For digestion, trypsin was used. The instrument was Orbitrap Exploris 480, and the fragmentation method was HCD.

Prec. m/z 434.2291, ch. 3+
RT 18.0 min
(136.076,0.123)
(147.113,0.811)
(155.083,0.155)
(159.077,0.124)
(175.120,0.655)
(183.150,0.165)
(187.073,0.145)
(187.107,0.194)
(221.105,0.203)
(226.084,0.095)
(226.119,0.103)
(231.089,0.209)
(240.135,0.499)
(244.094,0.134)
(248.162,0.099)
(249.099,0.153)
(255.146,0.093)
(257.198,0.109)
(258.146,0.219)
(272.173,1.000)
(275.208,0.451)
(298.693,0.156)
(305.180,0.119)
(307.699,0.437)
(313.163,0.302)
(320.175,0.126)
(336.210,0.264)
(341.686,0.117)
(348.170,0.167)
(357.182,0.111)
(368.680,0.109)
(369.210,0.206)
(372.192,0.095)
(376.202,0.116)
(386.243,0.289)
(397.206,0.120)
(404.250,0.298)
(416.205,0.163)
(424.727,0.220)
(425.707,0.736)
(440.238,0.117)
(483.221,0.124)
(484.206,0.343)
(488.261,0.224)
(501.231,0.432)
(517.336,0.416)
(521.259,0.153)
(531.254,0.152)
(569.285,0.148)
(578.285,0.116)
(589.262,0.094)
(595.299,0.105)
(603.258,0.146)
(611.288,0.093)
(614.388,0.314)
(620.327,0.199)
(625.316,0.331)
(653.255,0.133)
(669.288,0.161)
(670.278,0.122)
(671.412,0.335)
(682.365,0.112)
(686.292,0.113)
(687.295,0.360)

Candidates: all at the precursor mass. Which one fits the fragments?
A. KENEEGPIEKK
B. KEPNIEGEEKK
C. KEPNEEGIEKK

A, which is KENEEGPIEKK. b and y ions matched to peaks: 12 for A, 4 for B and 5 for C.

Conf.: 98%
Fragment annotation:
147.113: y1
240.135: b2-H2O
275.208: y2
307.699: y5(2+)
501.231: b4
517.336: y4
687.295: b6
484.206: b4-NH3
671.412: y6
614.388: y5
404.250: y3
386.243: y3-H2O
336.210: y6(2+)
258.146: b2
669.288: b6-H2O
298.693: y5-H2O(2+)
155.083: int(GP)
187.073: int(EG)
244.094: int(EN)
159.077: int(EG-CO)
483.221: b4-H2O
670.278: b6-NH3
578.285: y10-NH3(2+)
257.198: y2-H2O
226.084: int(EN-H2O)
372.192: b3